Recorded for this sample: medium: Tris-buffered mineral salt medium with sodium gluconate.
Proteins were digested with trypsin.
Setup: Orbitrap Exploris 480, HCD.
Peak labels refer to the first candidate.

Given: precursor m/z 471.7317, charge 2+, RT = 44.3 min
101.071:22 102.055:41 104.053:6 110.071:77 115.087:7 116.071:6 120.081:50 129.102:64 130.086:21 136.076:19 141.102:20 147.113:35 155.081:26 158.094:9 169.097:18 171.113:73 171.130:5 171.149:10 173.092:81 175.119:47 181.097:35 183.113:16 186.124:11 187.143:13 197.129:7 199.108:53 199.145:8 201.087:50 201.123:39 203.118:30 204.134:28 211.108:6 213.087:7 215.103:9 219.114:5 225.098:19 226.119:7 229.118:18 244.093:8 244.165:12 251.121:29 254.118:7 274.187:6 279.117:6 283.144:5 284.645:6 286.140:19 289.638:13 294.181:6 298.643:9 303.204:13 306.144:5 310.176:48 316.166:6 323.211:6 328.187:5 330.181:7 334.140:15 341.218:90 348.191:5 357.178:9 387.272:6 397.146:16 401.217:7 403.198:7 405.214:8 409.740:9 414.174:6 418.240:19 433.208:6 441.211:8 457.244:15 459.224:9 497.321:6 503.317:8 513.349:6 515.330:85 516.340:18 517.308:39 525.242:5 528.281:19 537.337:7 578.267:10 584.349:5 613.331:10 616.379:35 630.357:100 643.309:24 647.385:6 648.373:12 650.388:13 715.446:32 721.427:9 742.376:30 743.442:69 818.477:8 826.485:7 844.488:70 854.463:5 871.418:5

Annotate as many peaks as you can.
y1 147.113; y2 310.176; y3 457.244; y4 528.281; y5 643.309; y6 742.376; y7 871.418; b2 201.087; y1-H2O 129.102; y1-NH3 130.086; a2 173.092; imm(E) 102.055; imm(F) 120.081; imm(Y) 136.076

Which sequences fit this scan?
{"AEVDAFYK": 0.99}
Likely also present: EVVVVSGVR/2 at m/z 472.28, with y1 175.119; b2 229.118; y2 274.187; b3 328.187; y4 418.240; y5 517.308; y6 616.379; y7 715.446